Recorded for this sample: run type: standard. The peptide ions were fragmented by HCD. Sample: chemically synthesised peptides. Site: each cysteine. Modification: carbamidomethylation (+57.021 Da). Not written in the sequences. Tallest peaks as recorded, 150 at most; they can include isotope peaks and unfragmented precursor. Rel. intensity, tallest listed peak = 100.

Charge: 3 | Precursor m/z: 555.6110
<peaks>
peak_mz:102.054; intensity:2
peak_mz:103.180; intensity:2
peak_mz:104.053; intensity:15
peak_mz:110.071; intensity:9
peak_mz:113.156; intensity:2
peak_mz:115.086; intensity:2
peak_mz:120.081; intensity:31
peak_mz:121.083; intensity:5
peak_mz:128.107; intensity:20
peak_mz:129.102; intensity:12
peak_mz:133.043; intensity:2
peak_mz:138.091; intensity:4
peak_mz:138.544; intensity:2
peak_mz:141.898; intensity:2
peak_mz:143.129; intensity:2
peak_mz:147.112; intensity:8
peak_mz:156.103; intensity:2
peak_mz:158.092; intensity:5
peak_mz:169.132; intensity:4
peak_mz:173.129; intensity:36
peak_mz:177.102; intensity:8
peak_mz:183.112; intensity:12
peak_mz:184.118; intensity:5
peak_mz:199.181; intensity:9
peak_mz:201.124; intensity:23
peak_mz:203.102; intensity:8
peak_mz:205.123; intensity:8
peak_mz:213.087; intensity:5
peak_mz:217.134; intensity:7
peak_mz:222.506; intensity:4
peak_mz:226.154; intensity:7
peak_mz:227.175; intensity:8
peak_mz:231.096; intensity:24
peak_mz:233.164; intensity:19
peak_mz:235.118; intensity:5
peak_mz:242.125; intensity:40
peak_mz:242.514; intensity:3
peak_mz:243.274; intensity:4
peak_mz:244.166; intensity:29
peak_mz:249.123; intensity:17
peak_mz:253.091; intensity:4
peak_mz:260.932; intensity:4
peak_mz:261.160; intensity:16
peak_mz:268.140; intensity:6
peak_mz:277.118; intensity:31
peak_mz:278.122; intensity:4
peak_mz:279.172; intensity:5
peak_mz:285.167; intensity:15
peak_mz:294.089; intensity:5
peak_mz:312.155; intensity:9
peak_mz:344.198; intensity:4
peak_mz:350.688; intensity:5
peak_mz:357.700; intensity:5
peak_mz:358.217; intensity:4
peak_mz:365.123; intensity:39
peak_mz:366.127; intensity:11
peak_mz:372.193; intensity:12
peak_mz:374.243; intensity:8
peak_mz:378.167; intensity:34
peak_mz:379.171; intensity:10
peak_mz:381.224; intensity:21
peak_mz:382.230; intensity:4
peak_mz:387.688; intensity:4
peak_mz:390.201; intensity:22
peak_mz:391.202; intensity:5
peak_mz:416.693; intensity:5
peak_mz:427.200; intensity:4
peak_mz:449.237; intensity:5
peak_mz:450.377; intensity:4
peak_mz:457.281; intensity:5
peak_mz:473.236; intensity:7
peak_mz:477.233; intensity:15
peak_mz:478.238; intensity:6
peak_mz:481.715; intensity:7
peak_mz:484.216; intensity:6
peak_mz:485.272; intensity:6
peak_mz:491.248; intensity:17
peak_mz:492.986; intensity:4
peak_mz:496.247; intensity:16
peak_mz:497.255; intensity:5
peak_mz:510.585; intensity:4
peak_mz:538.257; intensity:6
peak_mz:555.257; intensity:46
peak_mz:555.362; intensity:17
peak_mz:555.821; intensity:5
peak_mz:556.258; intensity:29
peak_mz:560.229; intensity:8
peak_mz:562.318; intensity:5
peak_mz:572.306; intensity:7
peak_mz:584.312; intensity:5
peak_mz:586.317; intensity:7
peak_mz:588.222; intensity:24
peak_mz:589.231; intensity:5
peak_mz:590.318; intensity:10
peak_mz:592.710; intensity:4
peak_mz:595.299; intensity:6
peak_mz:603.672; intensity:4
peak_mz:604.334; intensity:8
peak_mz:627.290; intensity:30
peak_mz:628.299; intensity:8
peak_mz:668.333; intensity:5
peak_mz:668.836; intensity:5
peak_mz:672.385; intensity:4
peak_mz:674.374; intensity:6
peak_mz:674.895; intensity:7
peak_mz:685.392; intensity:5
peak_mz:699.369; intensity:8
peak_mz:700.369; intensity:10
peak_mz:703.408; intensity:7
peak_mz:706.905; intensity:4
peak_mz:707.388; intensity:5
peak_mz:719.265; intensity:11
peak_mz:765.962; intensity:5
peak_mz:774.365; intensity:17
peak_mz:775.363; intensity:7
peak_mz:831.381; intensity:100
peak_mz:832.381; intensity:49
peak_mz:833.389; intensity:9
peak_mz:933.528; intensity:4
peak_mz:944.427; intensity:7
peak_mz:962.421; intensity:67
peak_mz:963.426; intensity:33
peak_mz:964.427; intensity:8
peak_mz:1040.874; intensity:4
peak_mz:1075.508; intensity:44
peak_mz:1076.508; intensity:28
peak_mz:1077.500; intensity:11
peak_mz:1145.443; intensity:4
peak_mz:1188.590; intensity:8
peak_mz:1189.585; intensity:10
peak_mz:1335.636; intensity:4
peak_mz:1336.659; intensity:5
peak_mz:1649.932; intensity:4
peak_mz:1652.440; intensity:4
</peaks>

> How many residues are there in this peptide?
14 residues.

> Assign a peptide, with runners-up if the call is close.
1. VTEFILMGFMDHPK (high)

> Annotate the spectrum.
102.054 (immonium E), 104.053 (immonium M), 110.071 (immonium H), 120.081 (immonium F), 121.083 (immonium F iso1), 129.102 (y1-H2O), 147.112 (y1), 173.129 (a2), 183.112 (b2-H2O), 199.181 (internal IL-CO), 201.124 (b2), 203.102 (internal TE-CO), 213.087 (internal TE-H2O), 226.154 (y2-H2O), 227.175 (internal IL), 231.096 (internal TE), 233.164 (internal FI-CO), 235.118 (internal HP), 244.166 (y2), 249.123 (internal EF-CO), 253.091 (internal DH), 261.160 (internal FI), 277.118 (internal EF), 278.122 (internal EF iso1), 312.155 (b3-H2O), 358.217 (internal ILM), 372.193 (internal EFI-H2O), 374.243 (internal FIL), 378.167 (internal TEF), 379.171 (internal TEF iso1), 381.224 (y3), 382.230 (y3 iso1), 387.688 (y6++), 390.201 (internal EFI), 391.202 (internal EFI iso1), 449.237 (a4), 477.233 (b4), 478.238 (y4-H2O), 481.715 (y8++), 491.248 (internal TEFI), 496.247 (y4), 497.255 (y4 iso1), 538.257 (y9++), 572.306 (b5-H2O), 590.318 (b5), 627.290 (y5), 668.333 (y11++), 668.836 (y11++ iso1), 685.392 (b6-H2O), 703.408 (b6), 774.365 (y6), 775.363 (y6 iso1), 831.381 (y7), 832.381 (y7 iso1), 833.389 (y7 iso2), 962.421 (y8), 963.426 (y8 iso1), 964.427 (y8 iso2), 1075.508 (y9), 1076.508 (y9 iso1), 1188.590 (y10), 1189.585 (y10 iso1)

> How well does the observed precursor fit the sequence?
The calculated value is m/z 555.6107, and the resulting error is +0.6 ppm.